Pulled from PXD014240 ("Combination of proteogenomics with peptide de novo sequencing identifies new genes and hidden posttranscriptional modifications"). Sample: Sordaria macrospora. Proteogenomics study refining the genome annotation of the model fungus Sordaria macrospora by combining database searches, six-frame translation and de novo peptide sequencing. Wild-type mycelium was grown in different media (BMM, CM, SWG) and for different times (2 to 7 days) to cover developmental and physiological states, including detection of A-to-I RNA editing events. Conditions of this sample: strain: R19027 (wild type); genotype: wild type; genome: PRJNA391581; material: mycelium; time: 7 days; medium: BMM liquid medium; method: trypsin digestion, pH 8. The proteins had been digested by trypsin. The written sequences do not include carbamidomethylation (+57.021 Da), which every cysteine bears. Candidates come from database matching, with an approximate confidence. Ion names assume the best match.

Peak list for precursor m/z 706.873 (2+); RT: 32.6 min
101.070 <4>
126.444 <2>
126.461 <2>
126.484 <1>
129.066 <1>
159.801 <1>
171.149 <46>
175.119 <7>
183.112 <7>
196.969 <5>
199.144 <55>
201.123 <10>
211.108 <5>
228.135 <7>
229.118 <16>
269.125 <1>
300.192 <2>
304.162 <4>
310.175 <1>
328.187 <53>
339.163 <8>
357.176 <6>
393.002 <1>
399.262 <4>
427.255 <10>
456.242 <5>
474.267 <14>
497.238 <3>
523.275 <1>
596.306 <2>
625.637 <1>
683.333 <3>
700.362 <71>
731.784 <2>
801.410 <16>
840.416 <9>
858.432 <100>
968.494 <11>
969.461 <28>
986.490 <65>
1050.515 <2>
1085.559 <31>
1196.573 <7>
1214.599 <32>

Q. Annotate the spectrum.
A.
  175.119 y1
  304.162 y2
  474.267 y4
  700.362 y6
  801.410 y7
  858.432 y8
  986.490 y9
  1085.559 y10
  1214.599 y11
  199.144 b2
  328.187 b3
  427.255 b4
  683.333 y6-NH3
  840.416 y8-H2O
  969.461 y9-NH3
  310.175 b3-H2O
  171.149 a2
  300.192 a3
  399.262 a4
  201.123 internal VE-CO
  211.108 internal VE-H2O
  228.135 internal VQ
  229.118 internal VE
  339.163 internal EVQ-H2O
  357.176 internal EVQ
  456.242 internal VEVQ
  101.070 imm Q

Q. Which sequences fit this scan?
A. VVEVQGTPEGIER
Estimated probability: 0.99